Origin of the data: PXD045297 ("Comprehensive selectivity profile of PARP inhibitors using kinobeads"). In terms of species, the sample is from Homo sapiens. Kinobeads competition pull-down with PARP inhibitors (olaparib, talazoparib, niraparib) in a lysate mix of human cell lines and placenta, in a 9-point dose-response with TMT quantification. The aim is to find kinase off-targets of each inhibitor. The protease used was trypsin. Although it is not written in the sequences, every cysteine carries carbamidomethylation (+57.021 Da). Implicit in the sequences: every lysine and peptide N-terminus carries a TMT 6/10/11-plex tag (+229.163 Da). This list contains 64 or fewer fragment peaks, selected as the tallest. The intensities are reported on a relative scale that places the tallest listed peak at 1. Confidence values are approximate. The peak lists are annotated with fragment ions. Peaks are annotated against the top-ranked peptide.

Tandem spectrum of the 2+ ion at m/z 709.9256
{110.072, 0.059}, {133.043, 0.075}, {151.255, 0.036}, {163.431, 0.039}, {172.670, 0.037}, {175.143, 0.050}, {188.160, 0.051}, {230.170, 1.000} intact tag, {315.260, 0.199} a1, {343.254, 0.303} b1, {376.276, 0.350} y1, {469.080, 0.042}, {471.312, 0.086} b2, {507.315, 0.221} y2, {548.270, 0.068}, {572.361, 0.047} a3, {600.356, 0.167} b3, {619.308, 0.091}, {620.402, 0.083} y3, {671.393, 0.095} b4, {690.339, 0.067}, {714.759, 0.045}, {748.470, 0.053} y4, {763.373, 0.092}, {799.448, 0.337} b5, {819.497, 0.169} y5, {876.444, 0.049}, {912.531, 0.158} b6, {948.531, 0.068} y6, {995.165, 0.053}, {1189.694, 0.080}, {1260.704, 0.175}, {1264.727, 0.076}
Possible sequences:
- LQEAQIMK (0.99)
PTMs: only the fixed ones; Mass error: -0.2 ppm; Intensity explained: 74%; Bond coverage: 7 of 7; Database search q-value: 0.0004; Peptide ends: one end was not made by the enzyme